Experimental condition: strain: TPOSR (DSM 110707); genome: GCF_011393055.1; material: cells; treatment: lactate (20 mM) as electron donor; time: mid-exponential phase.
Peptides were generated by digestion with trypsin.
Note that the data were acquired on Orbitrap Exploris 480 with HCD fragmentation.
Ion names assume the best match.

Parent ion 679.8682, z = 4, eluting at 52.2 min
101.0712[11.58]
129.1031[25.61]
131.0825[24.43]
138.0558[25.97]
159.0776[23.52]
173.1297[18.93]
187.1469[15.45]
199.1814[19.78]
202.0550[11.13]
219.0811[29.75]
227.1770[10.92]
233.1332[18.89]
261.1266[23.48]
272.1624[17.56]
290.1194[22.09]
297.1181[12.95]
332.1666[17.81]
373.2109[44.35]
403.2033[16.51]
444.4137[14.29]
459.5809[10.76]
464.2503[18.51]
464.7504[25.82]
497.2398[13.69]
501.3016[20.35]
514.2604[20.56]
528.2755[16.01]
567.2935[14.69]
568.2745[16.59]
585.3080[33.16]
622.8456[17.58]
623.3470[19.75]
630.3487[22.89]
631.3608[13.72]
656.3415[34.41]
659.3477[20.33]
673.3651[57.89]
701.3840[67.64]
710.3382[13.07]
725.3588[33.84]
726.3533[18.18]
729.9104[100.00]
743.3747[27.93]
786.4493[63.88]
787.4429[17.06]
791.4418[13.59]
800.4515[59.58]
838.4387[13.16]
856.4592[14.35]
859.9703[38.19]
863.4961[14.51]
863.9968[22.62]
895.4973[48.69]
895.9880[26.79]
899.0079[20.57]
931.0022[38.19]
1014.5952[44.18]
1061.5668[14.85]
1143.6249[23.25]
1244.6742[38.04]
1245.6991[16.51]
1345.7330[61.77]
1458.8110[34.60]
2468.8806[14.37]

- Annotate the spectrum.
  y3 +PEK = 373.2109, y4 +K = 501.3016, y5 +E = 630.3487, y6 +A = 701.3840, y7 +V = 800.4515, y9 +TL = 1014.5952, y10 +E = 1143.6249, y11 +T = 1244.6742, y11^2 = 622.8456, y12 +T = 1345.7330, y12^2 = 673.3651, y13 +L = 1458.8110, y13^2 = 729.9104, y14^2 +I = 786.4493, y15^2 +M[Oxidation] = 859.9703, y16^2 +A = 895.4973, y17^2 +A = 931.0022, b2 +SA = 159.0776, b3 +L = 272.1624, b5 +QN = 514.2604, b6 +A = 585.3080, b7 +A = 656.3415, b8 +S = 743.3747, b9 +I = 856.4592, y1-18 = 129.1031, y16-64^2 = 863.4961, y17-64^2 = 899.0079, b5-17 = 497.2398, b6-18 = 567.2935, b6-17 = 568.2745, b8-18 = 725.3588, b8-17 = 726.3533, b9-18 = 838.4387, a2 = 131.0825, IL-28 internal = 199.1814, AM[Oxidation] internal = 219.0811, IL internal = 227.1770, M[Oxidation]I-28 internal = 233.1332, M[Oxidation]I internal = 261.1266, AAM[Oxidation] internal = 290.1194, AM[Oxidation]I internal = 332.1666, IAAM[Oxidation] internal = 403.2033, immonium Q = 101.0712, y11^2+i = 623.3470, y16-64^2+i = 863.9968

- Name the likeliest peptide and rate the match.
  1. SALQNAASIAAM[Oxidation]ILTTETLVAEKPEK, almost certain

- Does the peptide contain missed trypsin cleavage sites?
  No.

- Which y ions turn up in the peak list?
  y3, y4, y5, y6, y7, y9, y10, y11, y12, y13, y14, y15, y16 and y17.

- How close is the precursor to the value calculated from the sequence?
  With a calculated m/z of 679.8664, the error comes to +2.7 ppm.